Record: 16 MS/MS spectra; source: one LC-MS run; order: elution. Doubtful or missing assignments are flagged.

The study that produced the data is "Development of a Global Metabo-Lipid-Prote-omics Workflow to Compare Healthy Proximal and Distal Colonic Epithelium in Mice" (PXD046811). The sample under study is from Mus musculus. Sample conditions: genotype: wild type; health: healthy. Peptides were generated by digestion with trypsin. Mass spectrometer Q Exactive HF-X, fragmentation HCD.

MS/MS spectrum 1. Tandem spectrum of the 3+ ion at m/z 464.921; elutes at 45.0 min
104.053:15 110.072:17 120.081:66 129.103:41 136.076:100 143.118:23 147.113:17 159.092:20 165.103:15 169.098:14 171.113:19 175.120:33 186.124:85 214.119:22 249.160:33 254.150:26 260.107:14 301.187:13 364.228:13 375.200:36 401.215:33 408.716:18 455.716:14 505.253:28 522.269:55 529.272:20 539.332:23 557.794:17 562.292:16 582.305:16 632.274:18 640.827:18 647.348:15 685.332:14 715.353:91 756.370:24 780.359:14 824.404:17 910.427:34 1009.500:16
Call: VAVNGVHLHYQR (confidence 40%)
Fragment ions:
| m/z | ion |
|---|---|
| 136.076 | immonium Y |
| 175.120 | y1 |
| 143.118 | a2 |
| 171.113 | b2 |
| 110.072 | immonium H |
| 562.292 | y9++ |
| 647.348 | y11++ |

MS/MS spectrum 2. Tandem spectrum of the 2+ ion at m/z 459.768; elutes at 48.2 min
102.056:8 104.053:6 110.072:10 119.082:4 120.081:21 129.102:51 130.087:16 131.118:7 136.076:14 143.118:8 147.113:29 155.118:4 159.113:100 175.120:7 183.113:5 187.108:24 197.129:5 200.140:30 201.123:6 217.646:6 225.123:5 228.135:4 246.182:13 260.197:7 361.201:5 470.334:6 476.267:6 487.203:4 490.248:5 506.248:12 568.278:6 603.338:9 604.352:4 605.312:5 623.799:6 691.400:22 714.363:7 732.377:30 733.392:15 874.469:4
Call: unknown

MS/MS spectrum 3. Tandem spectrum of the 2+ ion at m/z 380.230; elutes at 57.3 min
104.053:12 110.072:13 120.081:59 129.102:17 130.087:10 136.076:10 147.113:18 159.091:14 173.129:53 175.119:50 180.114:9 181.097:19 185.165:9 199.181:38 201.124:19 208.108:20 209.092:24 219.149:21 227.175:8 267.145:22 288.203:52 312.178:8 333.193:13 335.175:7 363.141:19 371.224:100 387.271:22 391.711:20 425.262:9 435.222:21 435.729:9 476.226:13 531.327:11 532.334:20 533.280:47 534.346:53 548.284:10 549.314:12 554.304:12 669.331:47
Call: unknown

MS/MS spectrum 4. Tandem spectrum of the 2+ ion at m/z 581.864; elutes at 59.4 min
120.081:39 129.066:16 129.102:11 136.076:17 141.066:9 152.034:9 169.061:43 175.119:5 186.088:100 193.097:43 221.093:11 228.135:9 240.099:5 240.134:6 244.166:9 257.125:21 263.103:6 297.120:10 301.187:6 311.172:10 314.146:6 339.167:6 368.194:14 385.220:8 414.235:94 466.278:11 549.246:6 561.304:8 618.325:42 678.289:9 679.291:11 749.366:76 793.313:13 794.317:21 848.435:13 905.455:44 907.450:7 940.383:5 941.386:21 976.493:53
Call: no reliable match
A peptide near this m/z would explain some peaks: GQAGVM(ox)GFPGPK (2+, m/z 581.29): b2 186.088, y2 244.166, b3 257.125, y3 301.187, b4 314.146, y7 749.366, y8 848.435, y9 905.455, y10 976.493

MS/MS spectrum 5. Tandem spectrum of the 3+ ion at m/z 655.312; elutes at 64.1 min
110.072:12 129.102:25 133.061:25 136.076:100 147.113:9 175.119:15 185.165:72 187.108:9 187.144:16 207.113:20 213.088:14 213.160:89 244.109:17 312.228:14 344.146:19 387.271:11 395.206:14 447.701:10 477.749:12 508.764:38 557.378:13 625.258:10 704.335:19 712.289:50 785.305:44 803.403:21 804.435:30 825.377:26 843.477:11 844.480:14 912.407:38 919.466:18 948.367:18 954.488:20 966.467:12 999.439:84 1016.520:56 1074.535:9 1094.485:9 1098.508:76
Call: unassigned

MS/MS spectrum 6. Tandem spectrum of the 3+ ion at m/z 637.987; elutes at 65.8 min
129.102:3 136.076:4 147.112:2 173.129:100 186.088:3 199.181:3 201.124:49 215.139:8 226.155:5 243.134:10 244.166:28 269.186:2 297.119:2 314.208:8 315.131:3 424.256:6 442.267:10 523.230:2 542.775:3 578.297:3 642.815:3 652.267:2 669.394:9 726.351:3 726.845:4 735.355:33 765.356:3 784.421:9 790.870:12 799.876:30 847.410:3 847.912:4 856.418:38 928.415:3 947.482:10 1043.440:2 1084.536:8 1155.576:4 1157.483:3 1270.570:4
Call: unknown

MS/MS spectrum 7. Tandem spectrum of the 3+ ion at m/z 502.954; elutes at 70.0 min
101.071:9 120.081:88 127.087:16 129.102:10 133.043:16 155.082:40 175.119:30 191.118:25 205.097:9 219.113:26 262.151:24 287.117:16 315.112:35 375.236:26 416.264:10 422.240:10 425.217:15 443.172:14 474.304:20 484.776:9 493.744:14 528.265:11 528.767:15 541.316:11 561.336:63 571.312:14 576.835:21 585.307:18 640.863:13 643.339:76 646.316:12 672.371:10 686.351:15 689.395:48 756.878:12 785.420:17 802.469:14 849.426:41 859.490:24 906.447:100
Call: (ac)-ALQALHSSGVGLRR (confidence 85%)
Modifications: acetylation on the N-terminus
Elemental formula: C64H111N23O19
Calculated monoisotopic mass: 1505.8427 Da
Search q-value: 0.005
Source protein: Phosphatidate cytidylyltransferase, mitochondrial (Tamm41, Q3TUH1)
Stretches of unproven order: A1-L2, H6-R13
Fragment ions:
| m/z | ion |
|---|---|
| 175.119 | y1 |
| 576.835 | y11++ |
| 640.863 | y12++ |
| 541.316 | y10++ |
| 101.071 | immonium Q |
| 484.776 | y9++ |

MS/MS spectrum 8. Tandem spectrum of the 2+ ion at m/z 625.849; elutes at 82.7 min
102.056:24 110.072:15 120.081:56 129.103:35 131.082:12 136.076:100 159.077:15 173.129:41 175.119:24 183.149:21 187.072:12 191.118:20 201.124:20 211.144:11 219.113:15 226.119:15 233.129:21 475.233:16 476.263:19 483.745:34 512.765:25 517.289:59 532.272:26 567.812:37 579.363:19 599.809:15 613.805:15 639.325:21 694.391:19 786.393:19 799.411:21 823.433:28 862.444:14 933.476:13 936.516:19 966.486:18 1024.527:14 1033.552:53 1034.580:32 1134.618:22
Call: ILPQYIFNSR (confidence 45%)
Fragment ions:
| m/z | ion |
|---|---|
| 136.076 | immonium Y |
| 120.081 | immonium F |
| 512.765 | y8++ |
| 175.119 | y1 |
| 799.411 | y6 |
| 1024.527 | y8 |

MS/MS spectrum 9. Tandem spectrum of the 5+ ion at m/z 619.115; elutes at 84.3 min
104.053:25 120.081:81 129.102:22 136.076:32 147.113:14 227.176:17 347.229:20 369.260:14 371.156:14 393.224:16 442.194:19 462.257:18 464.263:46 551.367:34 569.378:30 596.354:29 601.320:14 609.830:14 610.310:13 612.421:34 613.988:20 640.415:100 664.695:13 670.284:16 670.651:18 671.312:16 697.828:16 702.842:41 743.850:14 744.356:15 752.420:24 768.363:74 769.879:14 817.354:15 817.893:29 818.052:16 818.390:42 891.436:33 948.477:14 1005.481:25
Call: no reliable match

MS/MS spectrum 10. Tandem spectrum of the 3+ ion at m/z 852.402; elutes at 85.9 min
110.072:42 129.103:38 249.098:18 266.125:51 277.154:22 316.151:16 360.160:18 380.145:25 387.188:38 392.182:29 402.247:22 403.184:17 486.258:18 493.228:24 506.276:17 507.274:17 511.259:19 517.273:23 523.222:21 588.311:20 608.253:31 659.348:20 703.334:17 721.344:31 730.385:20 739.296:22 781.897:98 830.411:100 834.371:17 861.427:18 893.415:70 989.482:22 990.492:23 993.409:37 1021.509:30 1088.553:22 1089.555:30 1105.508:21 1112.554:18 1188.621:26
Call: unidentified

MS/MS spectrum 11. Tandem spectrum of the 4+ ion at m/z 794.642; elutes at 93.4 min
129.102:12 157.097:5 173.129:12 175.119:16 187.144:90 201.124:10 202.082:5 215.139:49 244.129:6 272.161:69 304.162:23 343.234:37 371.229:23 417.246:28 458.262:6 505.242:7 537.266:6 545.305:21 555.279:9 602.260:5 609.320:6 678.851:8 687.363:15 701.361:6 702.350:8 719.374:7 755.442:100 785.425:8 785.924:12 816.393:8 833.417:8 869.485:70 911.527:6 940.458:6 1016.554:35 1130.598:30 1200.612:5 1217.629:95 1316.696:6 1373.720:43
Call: not identified
A peptide near this m/z would explain some peaks: TIGVSNFNPLQIER (2+, m/z 794.43): y1 175.119, b2 215.139, b3 272.161, y2 304.162, b4 371.229, y3 417.246, b5 458.262, y4 545.305, b7 719.374, y6 755.442, b8 833.417, y7 869.485, y8 1016.554, y9 1130.598, y10 1217.629, y11 1316.696, y12 1373.720

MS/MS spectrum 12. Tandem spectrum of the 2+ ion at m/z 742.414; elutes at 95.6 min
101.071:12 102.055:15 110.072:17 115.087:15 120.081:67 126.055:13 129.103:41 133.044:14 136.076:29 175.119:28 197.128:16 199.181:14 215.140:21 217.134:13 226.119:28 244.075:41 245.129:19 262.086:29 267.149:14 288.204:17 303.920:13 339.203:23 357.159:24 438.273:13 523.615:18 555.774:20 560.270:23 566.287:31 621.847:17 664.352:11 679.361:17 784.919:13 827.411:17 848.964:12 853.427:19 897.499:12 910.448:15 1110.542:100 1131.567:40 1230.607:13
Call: no peptide assigned

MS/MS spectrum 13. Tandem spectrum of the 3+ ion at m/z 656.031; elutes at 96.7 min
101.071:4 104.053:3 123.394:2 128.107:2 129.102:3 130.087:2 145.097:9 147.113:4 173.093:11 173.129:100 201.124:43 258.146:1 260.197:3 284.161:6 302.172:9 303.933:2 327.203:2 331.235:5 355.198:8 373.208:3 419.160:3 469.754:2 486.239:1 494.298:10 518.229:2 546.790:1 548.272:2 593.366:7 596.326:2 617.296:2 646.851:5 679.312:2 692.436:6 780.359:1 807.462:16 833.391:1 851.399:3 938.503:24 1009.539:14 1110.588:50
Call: no reliable match
A peptide near this m/z would explain some peaks: TVTAMDVVYALK (2+, m/z 655.85): y1 147.113, b2 201.124, y2 260.197, b3 302.172, y3 331.235, b4 373.208, y4 494.298, y5 593.366, y6 692.436, y7 807.462, y8 938.503, y9 1009.539, y10 1110.588

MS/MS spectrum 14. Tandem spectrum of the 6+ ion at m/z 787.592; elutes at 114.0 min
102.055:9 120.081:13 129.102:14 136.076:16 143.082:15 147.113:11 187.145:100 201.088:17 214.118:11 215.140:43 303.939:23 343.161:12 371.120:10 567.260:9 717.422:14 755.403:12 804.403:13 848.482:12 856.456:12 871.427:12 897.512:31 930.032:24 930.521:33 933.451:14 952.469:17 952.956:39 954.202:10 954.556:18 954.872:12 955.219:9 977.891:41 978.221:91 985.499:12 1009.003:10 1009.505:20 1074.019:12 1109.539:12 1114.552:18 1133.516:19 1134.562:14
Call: no confident match

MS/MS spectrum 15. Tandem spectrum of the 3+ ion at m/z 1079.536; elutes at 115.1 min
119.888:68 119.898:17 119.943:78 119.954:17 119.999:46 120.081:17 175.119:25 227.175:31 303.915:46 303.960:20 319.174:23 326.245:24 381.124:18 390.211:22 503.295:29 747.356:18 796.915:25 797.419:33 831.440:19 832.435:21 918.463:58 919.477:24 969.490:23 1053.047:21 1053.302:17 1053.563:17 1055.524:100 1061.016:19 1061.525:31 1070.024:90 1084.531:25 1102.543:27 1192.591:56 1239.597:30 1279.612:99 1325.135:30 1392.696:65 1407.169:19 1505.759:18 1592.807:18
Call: none found

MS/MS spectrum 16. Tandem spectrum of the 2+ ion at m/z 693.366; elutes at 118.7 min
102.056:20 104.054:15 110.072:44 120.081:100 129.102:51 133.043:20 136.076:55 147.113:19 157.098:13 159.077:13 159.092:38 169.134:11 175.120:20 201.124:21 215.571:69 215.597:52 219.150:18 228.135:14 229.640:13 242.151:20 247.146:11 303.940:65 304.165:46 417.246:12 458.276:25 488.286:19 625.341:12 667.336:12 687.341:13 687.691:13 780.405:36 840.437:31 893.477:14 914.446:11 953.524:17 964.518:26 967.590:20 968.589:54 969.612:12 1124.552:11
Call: no peptide assigned